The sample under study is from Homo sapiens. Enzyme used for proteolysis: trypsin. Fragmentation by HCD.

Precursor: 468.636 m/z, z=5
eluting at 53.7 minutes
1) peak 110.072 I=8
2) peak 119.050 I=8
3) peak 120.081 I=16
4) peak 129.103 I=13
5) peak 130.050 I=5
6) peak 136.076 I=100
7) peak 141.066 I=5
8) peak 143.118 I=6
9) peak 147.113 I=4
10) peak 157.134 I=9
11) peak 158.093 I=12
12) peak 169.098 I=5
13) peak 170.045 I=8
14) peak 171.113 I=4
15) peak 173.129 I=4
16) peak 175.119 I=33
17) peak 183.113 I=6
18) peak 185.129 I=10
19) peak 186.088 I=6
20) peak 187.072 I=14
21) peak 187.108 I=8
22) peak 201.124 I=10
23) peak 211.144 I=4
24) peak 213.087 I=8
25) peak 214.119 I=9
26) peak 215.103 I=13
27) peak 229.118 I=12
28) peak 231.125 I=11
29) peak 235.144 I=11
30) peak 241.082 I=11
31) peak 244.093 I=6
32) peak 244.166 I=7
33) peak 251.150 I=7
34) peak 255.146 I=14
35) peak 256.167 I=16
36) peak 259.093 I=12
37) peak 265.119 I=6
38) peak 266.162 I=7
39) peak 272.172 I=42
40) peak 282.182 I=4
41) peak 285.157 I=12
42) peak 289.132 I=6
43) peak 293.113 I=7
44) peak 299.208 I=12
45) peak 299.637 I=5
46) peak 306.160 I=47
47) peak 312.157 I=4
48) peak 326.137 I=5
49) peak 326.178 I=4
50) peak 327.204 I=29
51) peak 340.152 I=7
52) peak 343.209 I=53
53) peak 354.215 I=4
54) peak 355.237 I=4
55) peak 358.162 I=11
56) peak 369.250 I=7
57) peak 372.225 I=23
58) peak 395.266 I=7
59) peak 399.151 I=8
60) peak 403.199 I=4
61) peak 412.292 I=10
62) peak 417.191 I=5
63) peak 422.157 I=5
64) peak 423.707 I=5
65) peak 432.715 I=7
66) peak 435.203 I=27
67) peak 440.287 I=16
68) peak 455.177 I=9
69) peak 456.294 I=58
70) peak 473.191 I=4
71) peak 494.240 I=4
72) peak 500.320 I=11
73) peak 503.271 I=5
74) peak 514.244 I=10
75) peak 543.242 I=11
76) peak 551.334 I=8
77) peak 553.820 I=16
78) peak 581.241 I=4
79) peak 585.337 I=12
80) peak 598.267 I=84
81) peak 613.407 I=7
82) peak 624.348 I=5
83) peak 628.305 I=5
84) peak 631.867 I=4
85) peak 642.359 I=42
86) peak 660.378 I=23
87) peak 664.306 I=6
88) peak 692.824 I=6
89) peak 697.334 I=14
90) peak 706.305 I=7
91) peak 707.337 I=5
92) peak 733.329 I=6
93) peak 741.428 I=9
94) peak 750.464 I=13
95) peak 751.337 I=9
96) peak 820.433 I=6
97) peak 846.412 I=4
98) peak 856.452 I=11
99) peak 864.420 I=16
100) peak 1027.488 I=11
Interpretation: KHPDADSLYVEEVDVGEIAPR (confidence 0.99)
Calculated monoisotopic mass: 2338.1441 Da
Intensity explained: 41%
Backbone bonds with an ion: 15 of 20
Fragment assignments: 110.07: imm(H), 136.08: imm(Y), 158.09: y_1-NH3+, 175.12: y_1+, 255.15: y_2-NH3+, 266.16: b_2+, 272.17: y_2+, 282.18: internal-IAP, 340.15: internal-VEE-H2O, 343.21: y_3+, 358.16: internal-VEE, 399.15: internal-PDAD, 423.71: b_8-H2O++, 432.72: b_8++, 456.29: y_4+, 473.19: internal-EEVD, 514.24: b_9++, 585.34: y_5+, 624.35: y_6-H2O+, 628.31: b_11++, 642.36: y_6+, 664.31: b_6+, 692.82: b_12++, 733.33: b_7-H2O+, 741.43: y_7+, 751.34: b_7+, 846.41: b_8-H2O+, 856.45: y_8+, 864.42: b_8+, 1027.49: b_9+